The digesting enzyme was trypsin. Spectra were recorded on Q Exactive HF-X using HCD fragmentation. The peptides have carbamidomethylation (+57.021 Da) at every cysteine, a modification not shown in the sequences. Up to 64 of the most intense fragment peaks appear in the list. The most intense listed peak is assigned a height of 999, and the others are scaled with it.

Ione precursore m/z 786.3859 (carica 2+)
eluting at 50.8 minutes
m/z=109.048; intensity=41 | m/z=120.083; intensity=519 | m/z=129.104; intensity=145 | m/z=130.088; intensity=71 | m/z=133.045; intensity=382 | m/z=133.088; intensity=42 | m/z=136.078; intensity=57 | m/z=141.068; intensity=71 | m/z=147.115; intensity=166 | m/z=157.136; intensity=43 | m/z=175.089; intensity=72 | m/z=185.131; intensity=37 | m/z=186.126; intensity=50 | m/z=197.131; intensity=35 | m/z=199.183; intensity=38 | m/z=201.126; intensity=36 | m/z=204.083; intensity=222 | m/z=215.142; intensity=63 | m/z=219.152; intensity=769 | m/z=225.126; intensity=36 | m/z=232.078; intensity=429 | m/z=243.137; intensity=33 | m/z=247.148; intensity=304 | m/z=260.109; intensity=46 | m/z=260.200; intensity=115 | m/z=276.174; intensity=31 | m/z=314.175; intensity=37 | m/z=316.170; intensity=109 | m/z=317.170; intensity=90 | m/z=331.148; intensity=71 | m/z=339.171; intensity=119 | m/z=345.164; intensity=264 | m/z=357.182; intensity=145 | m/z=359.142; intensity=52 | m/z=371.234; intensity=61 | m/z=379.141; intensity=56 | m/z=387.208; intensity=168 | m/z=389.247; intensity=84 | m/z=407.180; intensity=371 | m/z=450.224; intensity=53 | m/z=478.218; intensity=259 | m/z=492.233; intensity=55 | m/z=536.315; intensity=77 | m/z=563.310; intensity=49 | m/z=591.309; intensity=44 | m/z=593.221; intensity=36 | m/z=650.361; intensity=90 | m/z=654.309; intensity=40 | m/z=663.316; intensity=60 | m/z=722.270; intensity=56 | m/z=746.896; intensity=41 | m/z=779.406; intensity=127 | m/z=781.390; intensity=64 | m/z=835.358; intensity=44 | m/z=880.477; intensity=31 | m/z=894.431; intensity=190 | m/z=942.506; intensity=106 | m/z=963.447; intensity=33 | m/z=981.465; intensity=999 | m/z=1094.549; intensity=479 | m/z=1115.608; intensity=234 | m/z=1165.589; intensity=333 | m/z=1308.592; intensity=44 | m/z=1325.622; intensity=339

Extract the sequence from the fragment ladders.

Precursor m/z 786.3859, charge 2+, neutral mass 1570.757 Da.

Reading from the C-terminal end, the y series starts at water plus a proton (19.018):
y1 147.115: +128.097 = K
y2 260.200: +113.085 = L/I
y3 389.247: +129.047 = E
y4 536.315: +147.068 = F
y5 650.361: +114.046 = N
y6 779.406: +129.045 = E
y7 894.431: +115.025 = D
y8 981.465: +87.034 = S
y9 1094.549: +113.084 = L/I
y10 1165.589: +71.040 = A
y11 1325.622: +160.033 = C(+57.02)
Whole peptide (MH+) minus the last y ion: 246.14 = a gap that may be F + V (this step gives no order)

Reading from the N-terminal end, the b series starts at a proton (1.007):
b2 247.148: +246.141 = a gap that may be F + V (this step gives no order)
b3 407.180: +160.032 = C(+57.02)
b4 478.218: +71.038 = A
b5 591.309: +113.091 = L/I

Putting the steps together: [246.141]CALSDENFELK. This is not a full sequence. Each L may be isoleucine.

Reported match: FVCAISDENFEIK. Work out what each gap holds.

246.141 Da is FV, whose residues add up to 246.137.
The whole peptide comes to 1570.734 Da, against 1570.757 measured.

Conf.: 99%
Peak annotations:
| m/z | ion |
|---|---|
| 120.083 | F immonium |
| 129.104 | y1-H2O |
| 130.088 | y1-NH3 |
| 133.045 | C(cam) immonium |
| 147.115 | y1 |
| 157.136 | int. AI-CO |
| 185.131 | int. AI |
| 201.126 | int. IS |
| 204.083 | int. CA-CO |
| 215.142 | int. EI-CO |
| 219.152 | a2 |
| 225.126 | int. EI-H2O |
| 232.078 | int. CA |
| 243.137 | int. EI |
| 247.148 | b2 |
| 260.109 | int. VC |
| 260.200 | y2 |
| 331.148 | int. VCA |
| 345.164 | int. CAI |
| 371.234 | y3-H2O |
| 389.247 | y3 |
| 407.180 | b3 |
| 450.224 | a4 |
| 478.218 | b4 |
| 536.315 | y4 |
| 563.310 | a5 |
| 591.309 | b5 |
| 650.361 | y5 |
| 654.309 | y11-H2O(2+) |
| 663.316 | y11(2+) |
| 779.406 | y6 |
| 894.431 | y7 |
| 963.447 | y8-H2O |
| 981.465 | y8 |
| 1094.549 | y9 |
| 1165.589 | y10 |
| 1308.592 | y11-NH3 |
| 1325.622 | y11 |